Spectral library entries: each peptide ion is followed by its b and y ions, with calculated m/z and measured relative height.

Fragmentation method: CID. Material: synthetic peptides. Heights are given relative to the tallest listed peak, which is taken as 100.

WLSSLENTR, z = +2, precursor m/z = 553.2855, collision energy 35
300.171 27 b2
387.203 7 b3
390.210 4 y3
474.235 2 b4
519.252 14 y4
587.319 4 b5
632.336 6 y5
716.361 1 b6
719.368 12 y6
806.400 100 y7
919.484 4 y8

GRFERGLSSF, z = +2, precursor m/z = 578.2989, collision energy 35
166.086 9 y1
214.130 14 b2
253.118 33 y2
323.675 34 b5(2+)
333.682 5 y6(2+)
340.150 7 y3
352.185 14 b6(2+)
361.198 13 b3
398.203 2 y7(2+)
408.727 10 b7(2+)
452.243 35 b8(2+)
471.738 4 y8(2+)
490.241 74 b4
495.759 100 b9(2+)
510.256 2 y5
549.788 8 y9(2+)
646.342 12 b5
666.357 64 y6
703.363 2 b6
795.400 32 y7
816.448 2 b7
942.468 81 y8
990.512 8 b9

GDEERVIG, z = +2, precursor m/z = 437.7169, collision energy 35
173.056 3 b2
189.123 8 y2
302.098 1 b3
343.659 4 b6(2+)
351.693 4 y6(2+)
400.201 100 b7(2+)
409.206 2 y7(2+)
431.141 4 b4
444.293 2 y4
573.336 4 y5
587.242 2 b5
686.310 22 b6
702.378 3 y6
799.394 1 b7

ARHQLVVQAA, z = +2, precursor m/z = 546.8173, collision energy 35
228.146 10 b2
289.151 6 y3
303.677 7 b5(2+)
353.211 10 b6(2+)
365.204 2 b3
388.219 9 y4
402.746 17 b7(2+)
433.248 2 y8(2+)
466.775 73 b8(2+)
487.287 5 y5
493.263 13 b4
502.293 100 b9(2+)
511.299 7 y9(2+)
600.372 21 y6
606.347 12 b5
705.415 37 b6
728.430 4 y7
804.484 33 b7
865.489 3 y8
932.542 4 b8